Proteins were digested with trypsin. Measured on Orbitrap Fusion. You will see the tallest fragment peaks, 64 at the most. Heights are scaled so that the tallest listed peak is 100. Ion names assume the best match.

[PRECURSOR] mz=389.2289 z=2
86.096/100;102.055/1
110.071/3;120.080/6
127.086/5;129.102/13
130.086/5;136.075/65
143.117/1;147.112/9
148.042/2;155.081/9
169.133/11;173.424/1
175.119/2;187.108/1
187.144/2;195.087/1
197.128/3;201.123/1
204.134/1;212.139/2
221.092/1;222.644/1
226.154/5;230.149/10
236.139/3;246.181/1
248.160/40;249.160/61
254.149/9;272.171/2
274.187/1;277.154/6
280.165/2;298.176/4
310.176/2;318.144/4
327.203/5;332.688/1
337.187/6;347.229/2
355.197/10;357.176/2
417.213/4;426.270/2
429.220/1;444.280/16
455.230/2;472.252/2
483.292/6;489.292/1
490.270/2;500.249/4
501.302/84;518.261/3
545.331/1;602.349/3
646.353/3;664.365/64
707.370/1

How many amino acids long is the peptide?
7 residues long.

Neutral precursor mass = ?
The neutral mass is 776.443 Da, from (m/z − 1.00728) × 2.

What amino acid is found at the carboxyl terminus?
K (lysine).

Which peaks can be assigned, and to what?
147.112 is y1+; 248.160 is y2+; 347.229 is y3+; 444.280 is y4+; 222.644 is y4++; 501.302 is y5+; 664.365 is y6+; 332.688 is y6++; 277.154 is b2+; 129.102 is y1-H2O+; 130.086 is y1-NH3+; 230.149 is y2-H2O+; 426.270 is y4-H2O+; 483.292 is y5-H2O+; 646.353 is y6-H2O+; 249.160 is a2+; 127.086 is internal GP-CO; 155.081 is internal GP; 169.133 is internal PV-CO; 197.128 is internal PV; 201.123 is internal VT; 221.092 is internal YG; 254.149 is internal GPV; 280.165 is internal PVT-H2O; 298.176 is internal PVT; 318.144 is internal YGP; 355.197 is internal GPVT; 417.213 is internal YGPV; 86.096 is imm L/I; 136.075 is imm Y

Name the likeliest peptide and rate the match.
IYGPVTK, 99%

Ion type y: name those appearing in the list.
y1, y2, y3, y4, y5 and y6.

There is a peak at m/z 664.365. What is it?
m/z 664.365 is y6+: the last 6 residues (YGPVTK), charge 1+.

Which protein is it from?
Uncharacterized protein (GPL26_19735, A0AA41FIS3, Enterocloster citroniae), residues 78 to 84; it is shared, with other genes numbering 1.